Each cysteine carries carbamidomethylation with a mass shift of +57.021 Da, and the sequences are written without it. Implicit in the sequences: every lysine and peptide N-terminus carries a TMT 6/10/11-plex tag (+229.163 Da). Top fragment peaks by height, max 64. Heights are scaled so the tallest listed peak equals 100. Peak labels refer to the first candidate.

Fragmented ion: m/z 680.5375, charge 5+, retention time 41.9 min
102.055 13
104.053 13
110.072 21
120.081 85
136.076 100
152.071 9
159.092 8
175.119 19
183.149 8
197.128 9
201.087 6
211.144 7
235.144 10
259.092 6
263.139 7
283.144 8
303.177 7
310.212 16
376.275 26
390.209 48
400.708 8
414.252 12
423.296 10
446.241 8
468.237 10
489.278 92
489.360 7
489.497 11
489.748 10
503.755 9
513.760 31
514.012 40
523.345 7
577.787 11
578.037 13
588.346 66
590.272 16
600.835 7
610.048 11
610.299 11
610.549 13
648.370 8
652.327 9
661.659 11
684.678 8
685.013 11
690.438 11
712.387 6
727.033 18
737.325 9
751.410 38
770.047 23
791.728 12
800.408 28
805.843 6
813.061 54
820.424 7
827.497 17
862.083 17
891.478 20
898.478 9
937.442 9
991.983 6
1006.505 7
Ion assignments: y1 (175.119); y2 (303.177); y3 (390.209); y4 (489.278); y5 (588.346); y6 (751.410); y7 (898.478); b4 (690.438); b5 (827.497); b5++ (414.252); b8++ (600.835); b14+++ (610.299); internal PV (197.128); internal EA (201.087); internal YV-CO (235.144); internal EE (259.092); internal YV (263.139); Imm-E (102.055); Imm-M (104.053); Imm-H (110.072); Imm-F (120.081); Imm-Y (136.076)
ID: LVFTHPFEAGHTM[Oxidation]DM[Oxidation]APVEEFYVVSQR [90%]
Modified residues: oxidation on M13 and oxidation on M15 | Elemental formula: C151[13C]4H229N36[15N]O45S2 | Calculated monoisotopic mass: 3397.6314 Da | Intensity explained: 52% | Cleavages seen: 11 of 26 | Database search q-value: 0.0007 | Source protein: DUF4198 domain-containing protein (DQK91_18590, A0A6P1ZCS2) | Order not fixed by the main ion series: L1-T4, P6-E8, A9-D14, M15-E20

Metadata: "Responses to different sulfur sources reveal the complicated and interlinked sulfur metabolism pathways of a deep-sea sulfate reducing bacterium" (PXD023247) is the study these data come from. organism=Oceanidesulfovibrio marinus. Recorded for this sample: run type: fraction series; strain: CS1; material: cells. The peptides come from proteins digested with trypsin. Mass spectrometer Q Exactive Plus, fragmentation HCD.